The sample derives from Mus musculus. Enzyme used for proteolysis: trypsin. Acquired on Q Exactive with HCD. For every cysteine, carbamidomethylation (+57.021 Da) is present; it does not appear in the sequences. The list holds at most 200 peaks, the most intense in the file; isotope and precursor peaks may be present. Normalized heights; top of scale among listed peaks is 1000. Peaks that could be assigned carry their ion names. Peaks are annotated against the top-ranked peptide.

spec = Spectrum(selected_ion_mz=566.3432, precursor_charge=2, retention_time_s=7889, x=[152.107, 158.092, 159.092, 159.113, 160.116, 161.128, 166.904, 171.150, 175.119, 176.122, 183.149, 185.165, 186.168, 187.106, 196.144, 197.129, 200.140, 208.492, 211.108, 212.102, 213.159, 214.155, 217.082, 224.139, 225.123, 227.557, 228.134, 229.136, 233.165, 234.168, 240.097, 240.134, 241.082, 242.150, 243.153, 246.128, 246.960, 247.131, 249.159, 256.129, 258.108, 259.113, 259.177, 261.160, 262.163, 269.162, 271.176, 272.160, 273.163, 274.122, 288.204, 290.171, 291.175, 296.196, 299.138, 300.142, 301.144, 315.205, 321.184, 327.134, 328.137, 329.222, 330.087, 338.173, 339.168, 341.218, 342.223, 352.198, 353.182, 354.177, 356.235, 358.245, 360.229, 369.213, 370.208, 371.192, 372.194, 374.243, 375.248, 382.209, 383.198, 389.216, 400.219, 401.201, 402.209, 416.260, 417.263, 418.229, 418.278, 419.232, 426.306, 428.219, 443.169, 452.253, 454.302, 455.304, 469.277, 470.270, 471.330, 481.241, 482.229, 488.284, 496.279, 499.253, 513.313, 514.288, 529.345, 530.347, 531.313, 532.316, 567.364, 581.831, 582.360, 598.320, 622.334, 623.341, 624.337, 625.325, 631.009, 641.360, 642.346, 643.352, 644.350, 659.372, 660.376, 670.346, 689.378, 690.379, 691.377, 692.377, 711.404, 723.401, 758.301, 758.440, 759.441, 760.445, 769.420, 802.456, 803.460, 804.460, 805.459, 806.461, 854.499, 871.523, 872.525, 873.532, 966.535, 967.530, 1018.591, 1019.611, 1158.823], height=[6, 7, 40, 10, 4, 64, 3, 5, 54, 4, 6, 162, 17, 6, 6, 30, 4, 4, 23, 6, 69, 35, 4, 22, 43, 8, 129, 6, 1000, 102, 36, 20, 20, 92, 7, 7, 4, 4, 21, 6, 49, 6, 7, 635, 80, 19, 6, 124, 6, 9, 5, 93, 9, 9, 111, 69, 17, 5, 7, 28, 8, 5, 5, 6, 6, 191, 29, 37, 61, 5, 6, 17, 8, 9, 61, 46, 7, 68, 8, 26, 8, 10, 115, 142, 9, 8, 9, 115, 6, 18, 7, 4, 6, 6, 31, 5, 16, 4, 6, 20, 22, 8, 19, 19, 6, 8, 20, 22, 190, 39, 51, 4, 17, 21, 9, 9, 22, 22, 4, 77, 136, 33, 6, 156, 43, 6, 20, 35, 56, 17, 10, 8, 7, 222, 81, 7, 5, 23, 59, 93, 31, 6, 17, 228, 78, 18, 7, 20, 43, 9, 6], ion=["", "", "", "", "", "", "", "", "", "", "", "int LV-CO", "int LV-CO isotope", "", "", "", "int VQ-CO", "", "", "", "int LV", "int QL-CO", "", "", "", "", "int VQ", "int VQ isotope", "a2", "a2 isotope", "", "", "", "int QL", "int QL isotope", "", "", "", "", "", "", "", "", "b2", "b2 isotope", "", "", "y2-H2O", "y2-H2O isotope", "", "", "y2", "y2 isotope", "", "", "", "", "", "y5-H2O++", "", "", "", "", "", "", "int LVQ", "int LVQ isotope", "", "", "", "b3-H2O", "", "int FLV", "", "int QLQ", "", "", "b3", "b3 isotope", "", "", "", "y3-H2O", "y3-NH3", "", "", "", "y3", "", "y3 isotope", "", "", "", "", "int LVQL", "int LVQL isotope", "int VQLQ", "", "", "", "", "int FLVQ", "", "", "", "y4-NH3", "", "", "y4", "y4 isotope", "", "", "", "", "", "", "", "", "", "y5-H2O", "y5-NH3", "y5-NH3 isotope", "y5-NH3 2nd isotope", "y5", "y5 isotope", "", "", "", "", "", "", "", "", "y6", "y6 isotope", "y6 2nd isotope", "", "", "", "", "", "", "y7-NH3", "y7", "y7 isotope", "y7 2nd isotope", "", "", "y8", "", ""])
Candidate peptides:
- LFLVQLQE[Methyl]K [65%]
- LFLVQLQEK[Methyl] [25%]
Protein: Cleavage and polyadenylation specificity factor subunit 5 (Nudt21, Q9CQF3); Residues: 174-182; Organism: Mus musculus